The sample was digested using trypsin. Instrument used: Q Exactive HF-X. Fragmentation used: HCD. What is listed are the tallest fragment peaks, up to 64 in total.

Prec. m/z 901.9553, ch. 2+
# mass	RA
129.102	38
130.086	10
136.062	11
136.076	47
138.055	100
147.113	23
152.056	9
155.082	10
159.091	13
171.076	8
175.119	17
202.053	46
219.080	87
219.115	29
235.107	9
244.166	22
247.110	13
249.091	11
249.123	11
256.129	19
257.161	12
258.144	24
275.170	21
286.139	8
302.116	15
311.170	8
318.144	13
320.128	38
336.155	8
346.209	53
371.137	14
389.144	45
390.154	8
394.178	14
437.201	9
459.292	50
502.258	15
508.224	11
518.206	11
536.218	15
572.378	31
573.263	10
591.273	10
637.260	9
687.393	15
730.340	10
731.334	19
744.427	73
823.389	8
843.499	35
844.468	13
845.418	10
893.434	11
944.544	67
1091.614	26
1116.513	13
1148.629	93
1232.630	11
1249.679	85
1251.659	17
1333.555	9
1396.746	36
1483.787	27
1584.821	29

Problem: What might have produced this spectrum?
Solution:
1) AM[Oxidation]TSFTGFTVGDILAQK (almost certain)

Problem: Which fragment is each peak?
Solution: 1148.629: y11, 219.080: b2, 1249.679: y12, 744.427: y7, 944.544: y9, 346.209: y3, 459.292: y4, 389.144: b4-H2O, 320.128: b3, 129.102: y1-H2O, 1396.746: y13, 843.499: y8, 572.378: y5, 1584.821: y15, 1483.787: y14, 1091.614: y10, 258.144: y2-NH3, 147.113: y1, 275.170: y2, 256.129: b3-CH4SO, 536.218: b5-H2O, 302.116: b3-H2O, 318.144: int. TSF-H2O, 1116.513: b11, 257.161: y2-H2O, 893.434: precursor-NH3^2, 249.091: int. M[Oxidation]T, 249.123: int. FT, 591.273: b6-CH4SO, 130.086: y1-NH3, 155.082: b2-CH4SO, 235.107: int. SF, 437.201: int. TSFT, 637.260: b6-H2O, 286.139: int. GDI, 336.155: int. TSF

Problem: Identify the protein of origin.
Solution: Peroxisomal membrane protein-related (Esi_0165_0039, D8LGB2), residues 21 to 37.

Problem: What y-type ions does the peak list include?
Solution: y1, y2, y3, y4, y5, y7, y8, y9, y10, y11, y12, y13, y14 and y15.

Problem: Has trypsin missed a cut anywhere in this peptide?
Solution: Zero.

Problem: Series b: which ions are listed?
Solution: b2, b3 and b11.